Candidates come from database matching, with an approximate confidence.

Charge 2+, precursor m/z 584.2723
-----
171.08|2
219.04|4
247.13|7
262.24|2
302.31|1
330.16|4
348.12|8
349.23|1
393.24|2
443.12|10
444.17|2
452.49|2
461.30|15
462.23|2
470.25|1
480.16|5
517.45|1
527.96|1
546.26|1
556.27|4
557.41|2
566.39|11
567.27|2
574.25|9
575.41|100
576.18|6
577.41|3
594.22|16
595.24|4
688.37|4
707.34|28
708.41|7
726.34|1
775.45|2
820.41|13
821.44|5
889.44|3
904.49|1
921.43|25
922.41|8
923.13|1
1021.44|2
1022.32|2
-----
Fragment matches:
ion	m/z
y4	480.16
y5	594.22
y6	707.34
y7	820.41
y8	921.43
b2	247.13
b3	348.12
b4	461.30
b5	574.25
b6	688.37
b9	1021.44
b3-H2O	330.16
b4-H2O	443.12
b5-H2O	556.27
b8-NH3	889.44
a2	219.04
p-H2O²⁺	575.41
b5-H2O M+1	557.41
y5 M+1	595.24
y6 M+1	708.41
y7 M+1	821.44
y8 M+1	922.41
Ranking:
#1 DMTLLNSMDK, probability 0.99
Modified residues: none
Molecular formula: C47H82N12O18S2
Precursor error: -0.9 ppm
Explained intensity: 85%
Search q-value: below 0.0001
Stretches of unproven order: D1-M2, S7-D9

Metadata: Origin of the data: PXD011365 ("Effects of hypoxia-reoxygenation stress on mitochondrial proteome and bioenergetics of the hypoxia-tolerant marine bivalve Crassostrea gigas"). Derived from Magallana gigas. Sample details: material: gill mitochondria; extract: phosphoprotein-enriched mitochondrial proteins. enzyme=trypsin. Fragment masses are of low resolution, good to about 0.5 m/z.